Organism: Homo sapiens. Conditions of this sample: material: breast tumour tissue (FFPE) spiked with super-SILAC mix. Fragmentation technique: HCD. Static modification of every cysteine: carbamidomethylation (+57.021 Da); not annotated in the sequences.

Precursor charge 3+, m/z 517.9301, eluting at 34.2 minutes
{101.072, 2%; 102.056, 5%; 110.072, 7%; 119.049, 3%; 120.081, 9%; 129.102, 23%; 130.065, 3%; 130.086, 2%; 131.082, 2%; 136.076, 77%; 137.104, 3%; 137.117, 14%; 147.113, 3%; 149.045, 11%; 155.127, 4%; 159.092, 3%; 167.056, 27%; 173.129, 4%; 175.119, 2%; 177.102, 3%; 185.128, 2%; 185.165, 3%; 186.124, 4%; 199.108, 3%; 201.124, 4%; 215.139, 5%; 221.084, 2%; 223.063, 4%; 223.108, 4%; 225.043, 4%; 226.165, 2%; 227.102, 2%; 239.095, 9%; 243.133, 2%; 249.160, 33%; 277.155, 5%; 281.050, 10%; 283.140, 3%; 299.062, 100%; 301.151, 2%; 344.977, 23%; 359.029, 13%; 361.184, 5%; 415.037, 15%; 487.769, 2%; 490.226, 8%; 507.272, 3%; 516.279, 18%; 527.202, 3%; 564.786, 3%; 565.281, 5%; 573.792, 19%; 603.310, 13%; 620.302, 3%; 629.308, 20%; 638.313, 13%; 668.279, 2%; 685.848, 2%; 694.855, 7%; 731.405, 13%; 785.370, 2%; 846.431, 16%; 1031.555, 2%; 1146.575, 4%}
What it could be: {"YLEN[Deamidated]GKDKLERAD": "confident"}
Formula: C66H106N18O25
Monoisotopic mass: 1550.7577 Da
Mass error: +7.0 ppm
Matched intensity: 46%
Cleavages seen: 10 of 12
From protein: HLA class I histocompatibility antigen, B alpha chain (HLA-B, P01889)
Species: Homo sapiens
Observed mass: 1550.768 Da
Residues whose order the peaks leave open: R11-D13
Matched peaks:
- 102.06: Imm-E
- 136.08: Imm-Y
- 186.12: GK internal
- 215.14: LE-CO internal
- 243.13: LE internal
- 249.16: a2
- 277.16: b2
- 301.15: N[Deamidated]GK internal
- 361.18: y3
- 487.77: y8^2
- 490.23: y4
- 507.27: y9-H2O^2
- 516.28: y9^2
- 564.79: y10-H2O^2
- 565.28: y10-NH3^2
- 573.79: y10^2
- 603.31: y5
- 629.31: y11-H2O^2
- 638.31: y11^2
- 685.85: y12-H2O^2
- 694.86: y12^2
- 731.41: y6
- 846.43: y7
- 1031.56: y9
- 1146.58: y10